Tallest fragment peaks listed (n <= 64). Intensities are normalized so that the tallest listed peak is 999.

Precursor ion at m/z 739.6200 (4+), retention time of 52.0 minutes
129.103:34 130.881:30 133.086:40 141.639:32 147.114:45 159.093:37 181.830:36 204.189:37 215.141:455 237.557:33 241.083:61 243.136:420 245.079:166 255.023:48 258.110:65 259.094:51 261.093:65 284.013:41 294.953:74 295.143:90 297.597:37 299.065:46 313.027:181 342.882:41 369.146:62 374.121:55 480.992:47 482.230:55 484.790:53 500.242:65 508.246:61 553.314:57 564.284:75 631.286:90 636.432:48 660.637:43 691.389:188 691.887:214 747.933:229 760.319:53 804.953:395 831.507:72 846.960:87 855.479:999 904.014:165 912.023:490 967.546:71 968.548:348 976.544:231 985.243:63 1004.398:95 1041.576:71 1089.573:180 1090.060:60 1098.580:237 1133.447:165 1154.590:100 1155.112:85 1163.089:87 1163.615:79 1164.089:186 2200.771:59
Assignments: 129.103 [y1-H2O], 147.114 [y1], 159.093 [imm W], 215.141 [a2], 241.083 [internal-EE-H2O], 243.136 [b2], 245.079 [internal-ED], 258.110 [internal-EGA], 259.094 [internal-EE], 261.093 [internal-ME], 374.121 [internal-EDE], 482.230 [b5-H2O], 484.790 [y8++], 500.242 [b5], 631.286 [b6], 691.389 [y11++], 691.887 [y11++ isotope], 747.933 [y12++], 760.319 [b7], 804.953 [y13++], 831.507 [y7], 846.960 [y14-NH3++], 855.479 [y14++], 912.023 [y15++], 967.546 [y16-H2O++], 976.544 [y16++], 1004.398 [b9], 1089.573 [y18-H2O++], 1090.060 [y18-NH3++], 1098.580 [y18++], 1133.447 [b10], 1154.590 [y19-NH3++], 1163.089 [y19++]
Peptide candidates:
* LEEGAMEDEELTNLNWLHESKNLLK [firm, 99%]
Modifications: none; Molecular formula: C128H203N33O45S; Precursor mass error: +6.0 ppm; Species: Homo sapiens

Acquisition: The sample was sourced from Homo sapiens. The digesting enzyme was trypsin. Ions fragmented via HCD.